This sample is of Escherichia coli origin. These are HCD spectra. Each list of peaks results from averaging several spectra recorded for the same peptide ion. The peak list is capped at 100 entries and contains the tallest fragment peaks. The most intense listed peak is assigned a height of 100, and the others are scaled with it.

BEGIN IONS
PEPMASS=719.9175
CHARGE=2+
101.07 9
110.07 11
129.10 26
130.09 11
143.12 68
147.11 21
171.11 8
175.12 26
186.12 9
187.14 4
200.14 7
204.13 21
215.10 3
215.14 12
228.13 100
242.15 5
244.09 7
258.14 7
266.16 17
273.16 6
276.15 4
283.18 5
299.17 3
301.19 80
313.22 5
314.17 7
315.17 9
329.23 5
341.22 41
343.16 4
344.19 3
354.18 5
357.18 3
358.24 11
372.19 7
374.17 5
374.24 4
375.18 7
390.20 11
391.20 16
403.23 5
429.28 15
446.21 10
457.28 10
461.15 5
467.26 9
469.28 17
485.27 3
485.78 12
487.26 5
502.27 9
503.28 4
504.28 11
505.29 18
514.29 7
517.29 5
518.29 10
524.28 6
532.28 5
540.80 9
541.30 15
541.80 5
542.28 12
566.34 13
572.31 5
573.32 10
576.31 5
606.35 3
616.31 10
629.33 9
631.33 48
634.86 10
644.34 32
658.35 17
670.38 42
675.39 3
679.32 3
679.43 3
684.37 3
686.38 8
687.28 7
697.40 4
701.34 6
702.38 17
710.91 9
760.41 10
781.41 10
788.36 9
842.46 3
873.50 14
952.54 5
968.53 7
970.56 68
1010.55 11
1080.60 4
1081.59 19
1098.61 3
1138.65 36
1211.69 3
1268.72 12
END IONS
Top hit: [Carbamidomethyl]-IGIQPGHIHKPGK
ID confidence: 99%
PTMs: carbamidomethylation on the N-terminus
Elemental formula: C65H107N21O16
Monoisotopic mass: 1437.8205 Da
Intensity explained: 59%
Bond coverage: 10 of 12
Protein match: Succinate--CoA ligase [ADP-forming] subunit alpha (sucD, P0AGE9)
Location: 135-147
Order not fixed by the main ion series: P5-H7
Annotated peaks:
- b2, 228.13
- y3, 301.19
- y9, 970.56
- a1, 143.12
- int(PGHIHK), 670.38
- b3, 341.22
- b10, 1138.65
- y1-18, 129.10
- y2, 204.13
- y1, 147.11
- y10-17, 1081.59
- int(HK), 266.16
- b4, 469.28
- y10-17^2, 541.30
- y4, 429.28
- b8, 873.50
- y12, 1268.72
- int(PGHIH), 542.28
- y9^2, 485.78
- imm(H), 110.07
- b9, 1010.55
- y1-17, 130.09
- b7, 760.41
- y12^2, 634.86
- prec-18^2, 710.91
- imm(Q), 101.07
- y2-18, 186.12
- b1, 171.11
- a2, 200.14
- int(IQ), 242.15
- a3, 313.22
- y3-18, 283.18
- y10-17^2+i, 541.80
- y11, 1211.69
- y6, 679.43
- y11^2, 606.35
- y10, 1098.61
- int(GIQ), 299.17